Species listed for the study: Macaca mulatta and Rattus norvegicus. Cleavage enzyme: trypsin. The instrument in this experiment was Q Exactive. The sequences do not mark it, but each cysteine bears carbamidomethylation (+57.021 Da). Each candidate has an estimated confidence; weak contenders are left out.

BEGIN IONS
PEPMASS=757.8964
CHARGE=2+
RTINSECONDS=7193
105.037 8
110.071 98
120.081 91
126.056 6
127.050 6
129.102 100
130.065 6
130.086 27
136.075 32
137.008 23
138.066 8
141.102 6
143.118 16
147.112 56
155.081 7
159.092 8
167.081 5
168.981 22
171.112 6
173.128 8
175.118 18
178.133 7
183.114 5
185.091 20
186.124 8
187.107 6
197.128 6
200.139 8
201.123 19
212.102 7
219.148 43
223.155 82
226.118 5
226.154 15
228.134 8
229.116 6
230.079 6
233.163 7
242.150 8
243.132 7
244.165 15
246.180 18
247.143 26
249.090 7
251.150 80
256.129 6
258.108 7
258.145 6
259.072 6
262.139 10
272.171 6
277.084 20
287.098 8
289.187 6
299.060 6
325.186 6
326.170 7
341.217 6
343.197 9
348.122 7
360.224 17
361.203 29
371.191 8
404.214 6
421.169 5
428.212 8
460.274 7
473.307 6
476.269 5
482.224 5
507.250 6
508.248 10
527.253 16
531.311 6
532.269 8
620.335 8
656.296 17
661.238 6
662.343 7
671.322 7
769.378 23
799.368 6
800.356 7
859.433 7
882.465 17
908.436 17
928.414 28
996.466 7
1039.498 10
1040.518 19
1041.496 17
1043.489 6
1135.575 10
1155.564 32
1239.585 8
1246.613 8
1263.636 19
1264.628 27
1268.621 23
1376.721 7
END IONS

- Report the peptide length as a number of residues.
  Peptide length = 14 residues.

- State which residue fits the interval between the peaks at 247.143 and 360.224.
  The observed gap, 113.081, agrees with the residue mass of leucine or isoleucine (L/I), 113.084.

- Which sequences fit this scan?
  1. FVLDSAILEGGHEK (confidence 99%)

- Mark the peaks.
  129.102 y1-H2O; 110.071 imm(H); 120.081 imm(F); 147.112 y1; 219.148 a2; 1155.564 y11; 130.086 y1-NH3; 247.143 b2; 769.378 y7; 1040.518 y10; 360.224 b3; 656.296 y6; 882.465 y8; 527.253 y5; 258.145 y2-H2O

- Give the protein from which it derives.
  PrdX deacylase domain-containing protein 1 (LOC718926, F6QKH0, Macaca mulatta), residues 195 to 208 (not unique: other genes encoding it, 1).

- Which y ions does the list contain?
  y1, y5, y6, y7, y8, y10 and y11.

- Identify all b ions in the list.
  b2 and b3.

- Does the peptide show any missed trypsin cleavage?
  The peptide contains none.